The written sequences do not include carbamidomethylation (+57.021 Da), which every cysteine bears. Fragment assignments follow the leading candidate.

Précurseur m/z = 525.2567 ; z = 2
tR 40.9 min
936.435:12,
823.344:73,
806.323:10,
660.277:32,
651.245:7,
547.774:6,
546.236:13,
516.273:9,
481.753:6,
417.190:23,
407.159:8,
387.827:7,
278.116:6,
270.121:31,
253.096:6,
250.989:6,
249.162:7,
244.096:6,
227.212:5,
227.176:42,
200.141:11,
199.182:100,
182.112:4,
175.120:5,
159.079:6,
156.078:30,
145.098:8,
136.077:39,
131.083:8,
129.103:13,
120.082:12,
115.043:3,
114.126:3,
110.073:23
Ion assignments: y1 = 156.078; y2 = 270.121; y3 = 417.190; y4 = 546.236; y5 = 660.277; y6 = 823.344; y7 = 936.435; b2 = 227.176; y2-NH3 = 253.096; y6-NH3 = 806.323; a2 = 199.182; int(NE) = 244.096; int(YN) = 278.116; int(YNE) = 407.159; imm. H = 110.073; imm. F = 120.082; imm. Y = 136.077
Interpretation: ILYNEFNH
Conf.: very strong
Elemental formula: C49H68N12O14 | Calculated monoisotopic mass: 1048.4978 Da | Precursor mass error: +1.0 ppm | Share of listed intensity explained: 80% | Measured neutral mass: 1048.499 Da

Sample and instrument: The sample was sourced from Homo sapiens. Acquired with HCD fragmentation.